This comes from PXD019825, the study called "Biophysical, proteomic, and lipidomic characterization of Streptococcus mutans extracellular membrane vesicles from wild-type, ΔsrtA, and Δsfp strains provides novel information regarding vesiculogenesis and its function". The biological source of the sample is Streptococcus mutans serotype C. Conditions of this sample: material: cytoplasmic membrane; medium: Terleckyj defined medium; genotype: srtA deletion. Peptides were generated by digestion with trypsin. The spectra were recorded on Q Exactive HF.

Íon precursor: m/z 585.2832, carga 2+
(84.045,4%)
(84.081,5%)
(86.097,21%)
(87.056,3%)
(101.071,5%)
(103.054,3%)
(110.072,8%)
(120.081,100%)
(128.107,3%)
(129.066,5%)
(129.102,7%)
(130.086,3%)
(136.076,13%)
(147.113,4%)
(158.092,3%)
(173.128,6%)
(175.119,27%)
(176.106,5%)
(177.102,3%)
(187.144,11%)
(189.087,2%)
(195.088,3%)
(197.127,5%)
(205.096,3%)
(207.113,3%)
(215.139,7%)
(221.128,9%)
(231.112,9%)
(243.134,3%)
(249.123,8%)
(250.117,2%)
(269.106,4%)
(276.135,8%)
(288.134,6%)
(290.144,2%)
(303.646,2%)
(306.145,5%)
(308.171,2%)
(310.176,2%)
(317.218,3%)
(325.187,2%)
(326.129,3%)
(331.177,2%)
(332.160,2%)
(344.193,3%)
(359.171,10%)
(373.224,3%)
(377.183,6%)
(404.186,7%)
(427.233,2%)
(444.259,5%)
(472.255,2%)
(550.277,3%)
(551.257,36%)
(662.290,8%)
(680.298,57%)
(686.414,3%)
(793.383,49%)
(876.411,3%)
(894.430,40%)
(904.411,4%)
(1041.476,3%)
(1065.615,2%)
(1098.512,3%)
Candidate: AGFTLEFNDR, 0.99
Modified residues: none
Theoretical neutral mass: 1168.5513 Da
Neutral mass: 1168.552 Da
Residues whose order the peaks leave open: none
Annotation:
  84.045 Imm-E-H2O
  86.097 Imm-L/I
  87.056 Imm-N
  101.071 a2
  120.081 Imm-F
  129.066 b2
  158.092 y1-NH3
  175.119 y1
  177.102 int. GF-CO
  187.144 int. TL-CO
  197.127 int. TL-H2O
  205.096 int. GF
  215.139 int. TL
  221.128 int. FT-CO
  231.112 int. FT-H2O
  243.134 int. LE
  249.123 int. FT
  276.135 b3
  288.134 int. GFT-H2O
  290.144 y2
  306.145 int. GFT
  359.171 b4-H2O
  377.183 b4
  404.186 y3
  472.255 b5-H2O
  551.257 y4
  662.290 y5-H2O
  680.298 y5
  793.383 y6
  876.411 y7-H2O
  894.430 y7
  1098.512 y9